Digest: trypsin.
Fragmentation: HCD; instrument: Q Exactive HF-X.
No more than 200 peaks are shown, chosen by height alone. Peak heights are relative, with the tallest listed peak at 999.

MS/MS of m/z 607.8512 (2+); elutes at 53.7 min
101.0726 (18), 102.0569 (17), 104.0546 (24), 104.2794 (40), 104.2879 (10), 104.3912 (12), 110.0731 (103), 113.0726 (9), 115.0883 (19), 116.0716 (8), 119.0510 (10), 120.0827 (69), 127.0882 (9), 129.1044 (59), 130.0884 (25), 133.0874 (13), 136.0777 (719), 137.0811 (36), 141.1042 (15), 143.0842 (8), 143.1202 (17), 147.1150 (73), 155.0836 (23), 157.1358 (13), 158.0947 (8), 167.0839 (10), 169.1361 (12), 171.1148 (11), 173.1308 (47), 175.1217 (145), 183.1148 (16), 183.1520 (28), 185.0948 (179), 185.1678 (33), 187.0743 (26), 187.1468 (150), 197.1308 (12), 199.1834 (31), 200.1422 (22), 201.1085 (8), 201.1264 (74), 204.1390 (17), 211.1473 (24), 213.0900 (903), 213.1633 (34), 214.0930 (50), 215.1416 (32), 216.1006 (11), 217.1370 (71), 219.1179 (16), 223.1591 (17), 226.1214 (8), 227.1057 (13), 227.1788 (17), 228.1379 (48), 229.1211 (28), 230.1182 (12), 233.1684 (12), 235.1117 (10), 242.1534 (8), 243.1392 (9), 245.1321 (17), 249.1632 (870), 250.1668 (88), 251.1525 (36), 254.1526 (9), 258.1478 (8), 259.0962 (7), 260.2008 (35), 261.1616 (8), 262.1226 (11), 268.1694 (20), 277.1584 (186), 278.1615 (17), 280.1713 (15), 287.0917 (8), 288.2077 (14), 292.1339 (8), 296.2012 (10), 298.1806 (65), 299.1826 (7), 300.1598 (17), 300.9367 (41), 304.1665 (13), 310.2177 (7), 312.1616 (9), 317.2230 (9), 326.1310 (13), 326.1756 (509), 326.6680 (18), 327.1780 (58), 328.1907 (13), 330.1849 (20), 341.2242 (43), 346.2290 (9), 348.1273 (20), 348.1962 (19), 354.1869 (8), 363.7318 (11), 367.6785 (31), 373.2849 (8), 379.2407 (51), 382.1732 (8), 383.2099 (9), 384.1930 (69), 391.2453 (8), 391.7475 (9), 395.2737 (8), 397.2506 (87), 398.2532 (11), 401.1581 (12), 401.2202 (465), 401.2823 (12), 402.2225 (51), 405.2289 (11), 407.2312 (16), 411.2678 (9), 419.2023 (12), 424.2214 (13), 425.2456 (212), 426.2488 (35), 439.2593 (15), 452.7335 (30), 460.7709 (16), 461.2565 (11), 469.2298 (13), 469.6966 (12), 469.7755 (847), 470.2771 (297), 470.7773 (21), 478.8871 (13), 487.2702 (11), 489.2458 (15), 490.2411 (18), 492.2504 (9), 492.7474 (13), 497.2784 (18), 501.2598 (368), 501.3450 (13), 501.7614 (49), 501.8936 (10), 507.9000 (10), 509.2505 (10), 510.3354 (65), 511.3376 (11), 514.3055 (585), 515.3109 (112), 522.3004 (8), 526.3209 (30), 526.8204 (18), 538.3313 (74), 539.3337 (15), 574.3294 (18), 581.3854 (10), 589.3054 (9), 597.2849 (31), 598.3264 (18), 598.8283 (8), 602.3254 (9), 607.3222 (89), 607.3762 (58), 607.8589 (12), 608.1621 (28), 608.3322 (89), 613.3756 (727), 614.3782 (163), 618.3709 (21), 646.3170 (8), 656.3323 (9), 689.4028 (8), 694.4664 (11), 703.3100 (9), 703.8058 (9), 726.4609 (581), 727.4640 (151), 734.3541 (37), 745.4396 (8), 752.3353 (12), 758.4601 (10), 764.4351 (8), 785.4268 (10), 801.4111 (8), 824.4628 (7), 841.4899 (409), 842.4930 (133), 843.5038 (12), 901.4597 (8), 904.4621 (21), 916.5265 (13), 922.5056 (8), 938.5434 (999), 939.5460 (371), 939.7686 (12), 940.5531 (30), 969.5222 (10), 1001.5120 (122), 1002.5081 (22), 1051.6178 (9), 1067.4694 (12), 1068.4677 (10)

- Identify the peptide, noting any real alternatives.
  YLPDIVLPER
ID confidence: very high, 99%

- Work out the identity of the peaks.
  102.0569 -> imm E, 136.0777 -> imm Y, 137.0811 -> imm Y iso1, 158.0947 -> y1-NH3+, 175.1217 -> y1+, 183.1520 -> int LP-CO, 185.0948 -> int PD-CO, 185.1678 -> int IV-CO, 201.1264 -> int DI-CO, 211.1473 -> int LP, 213.0900 -> int PD, 213.1633 -> int IV, 214.0930 -> int PD iso1, 227.1057 -> int PE, 229.1211 -> int DI, 249.1632 -> a2+, 250.1668 -> a2+ iso1, 277.1584 -> b2+, 278.1615 -> b2+ iso1, 304.1665 -> y2+, 310.2177 -> int VLP, 326.1756 -> int LPD, 327.1780 -> int LPD iso1, 328.1907 -> int DIV, 363.7318 -> y6++, 383.2099 -> y3-H2O+, 384.1930 -> y3-NH3+, 401.2202 -> y3+, 402.2225 -> y3+ iso1, 425.2456 -> int PDIV, 426.2488 -> int PDIV iso1, 439.2593 -> int LPDI, 460.7709 -> y8-H2O++, 469.7755 -> y8++, 470.2771 -> y8++ iso1, 470.7773 -> y8++ iso2, 489.2458 -> b4+, 497.2784 -> y4-NH3+, 514.3055 -> y4+, 515.3109 -> y4+ iso1, 526.3209 -> y9++, 526.8204 -> y9++ iso1, 538.3313 -> int PDIVL, 539.3337 -> int PDIVL iso1, 574.3294 -> a5+, 602.3254 -> b5+, 613.3756 -> y5+, 614.3782 -> y5+ iso1, 726.4609 -> y6+, 727.4640 -> y6+ iso1, 824.4628 -> y7-NH3+, 841.4899 -> y7+, 842.4930 -> y7+ iso1, 843.5038 -> y7+ iso2, 938.5434 -> y8+, 939.5460 -> y8+ iso1, 940.5531 -> y8+ iso2

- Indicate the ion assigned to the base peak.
  The annotation at m/z 938.5434 is y8+, which stands for the last 8 residues (PDIVLPER), charge 1+.

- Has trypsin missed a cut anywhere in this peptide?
  The peptide contains none.

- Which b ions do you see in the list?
  b2, b4 and b5.

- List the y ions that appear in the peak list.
  y1, y2, y3, y4, y5, y6, y7, y8 and y9.